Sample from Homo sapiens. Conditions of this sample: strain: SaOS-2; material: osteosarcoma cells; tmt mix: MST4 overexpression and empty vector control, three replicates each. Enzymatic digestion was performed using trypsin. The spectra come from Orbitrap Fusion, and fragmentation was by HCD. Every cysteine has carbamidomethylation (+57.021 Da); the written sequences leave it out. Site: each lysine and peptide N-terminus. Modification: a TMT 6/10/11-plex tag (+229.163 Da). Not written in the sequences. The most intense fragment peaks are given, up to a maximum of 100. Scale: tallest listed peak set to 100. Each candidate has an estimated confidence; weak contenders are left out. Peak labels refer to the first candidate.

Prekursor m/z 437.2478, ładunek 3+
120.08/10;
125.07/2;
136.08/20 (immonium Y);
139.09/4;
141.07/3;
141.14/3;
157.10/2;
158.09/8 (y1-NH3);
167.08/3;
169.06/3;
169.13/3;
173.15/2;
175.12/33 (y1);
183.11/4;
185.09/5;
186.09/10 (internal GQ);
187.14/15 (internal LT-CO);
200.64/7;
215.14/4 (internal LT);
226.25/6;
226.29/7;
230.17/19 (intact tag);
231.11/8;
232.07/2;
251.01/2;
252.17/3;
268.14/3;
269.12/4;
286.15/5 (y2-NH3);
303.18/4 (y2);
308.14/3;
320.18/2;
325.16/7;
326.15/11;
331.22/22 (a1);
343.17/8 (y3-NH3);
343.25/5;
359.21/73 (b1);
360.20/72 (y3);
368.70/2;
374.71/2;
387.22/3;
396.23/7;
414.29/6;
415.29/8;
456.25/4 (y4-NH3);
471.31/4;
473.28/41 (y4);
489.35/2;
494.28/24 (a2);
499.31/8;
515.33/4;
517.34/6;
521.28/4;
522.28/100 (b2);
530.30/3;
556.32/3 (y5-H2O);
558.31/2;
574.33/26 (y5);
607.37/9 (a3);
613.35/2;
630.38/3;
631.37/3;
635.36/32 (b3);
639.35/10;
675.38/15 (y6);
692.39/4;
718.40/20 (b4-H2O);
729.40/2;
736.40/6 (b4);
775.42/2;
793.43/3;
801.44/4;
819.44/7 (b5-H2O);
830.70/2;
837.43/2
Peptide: EYLTTLGQR
Estimated probability: 0.99
Also possible: none in contention
Mods: only the fixed ones; Calculated monoisotopic mass: 1308.7241 Da; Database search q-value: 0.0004; Observed mass: 1308.722 Da